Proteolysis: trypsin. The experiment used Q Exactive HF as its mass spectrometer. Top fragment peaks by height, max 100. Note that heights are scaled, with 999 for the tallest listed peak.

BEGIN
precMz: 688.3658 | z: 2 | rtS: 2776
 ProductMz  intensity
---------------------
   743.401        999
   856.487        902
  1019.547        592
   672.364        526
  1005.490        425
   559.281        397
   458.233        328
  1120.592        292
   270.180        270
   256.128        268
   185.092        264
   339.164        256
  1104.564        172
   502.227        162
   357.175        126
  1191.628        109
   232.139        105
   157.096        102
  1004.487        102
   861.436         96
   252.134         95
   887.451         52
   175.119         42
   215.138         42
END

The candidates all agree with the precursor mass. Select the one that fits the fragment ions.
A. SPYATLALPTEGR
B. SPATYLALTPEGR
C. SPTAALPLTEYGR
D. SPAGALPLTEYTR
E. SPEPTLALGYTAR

B, namely SPATYLALTPEGR.

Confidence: almost certain
Ion assignments:
| m/z | ion |
|---|---|
| 743.401 | y7 |
| 856.487 | y8 |
| 1019.547 | y9 |
| 672.364 | y6 |
| 559.281 | y5 |
| 458.233 | y4 |
| 1120.592 | y10 |
| 256.128 | b3 |
| 185.092 | b2 |
| 339.164 | b4-H2O |
| 502.227 | b5-H2O |
| 357.175 | b4 |
| 1191.628 | y11 |
| 232.139 | y2 |
| 157.096 | a2 |
| 175.119 | y1 |
| 215.138 | LT internal |